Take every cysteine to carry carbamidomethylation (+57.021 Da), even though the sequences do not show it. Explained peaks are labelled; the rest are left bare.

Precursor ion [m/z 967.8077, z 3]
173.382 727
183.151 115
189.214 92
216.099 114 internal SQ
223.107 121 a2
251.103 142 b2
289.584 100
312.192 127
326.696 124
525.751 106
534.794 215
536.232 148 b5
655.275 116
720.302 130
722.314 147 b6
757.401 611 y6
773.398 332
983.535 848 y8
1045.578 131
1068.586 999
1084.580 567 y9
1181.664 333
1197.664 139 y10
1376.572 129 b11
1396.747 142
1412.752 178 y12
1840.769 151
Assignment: SYSPTWFTYNELSQITP(ox)LPIAWDR
Estimated confidence: very weak, 20%
Could also be: SYSPTWFTYNELSQITPLPIAW(ox)DR - very weak, 15%

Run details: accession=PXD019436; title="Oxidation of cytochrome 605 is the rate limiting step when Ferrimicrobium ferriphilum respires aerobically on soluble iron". The biological material was derived from Ferrimicrobium acidiphilum DSM 19497. The sample: strain: DSM 19497; material: cells. Protease: trypsin. Spectra were acquired by HCD fragmentation; the instrument was Orbitrap Fusion.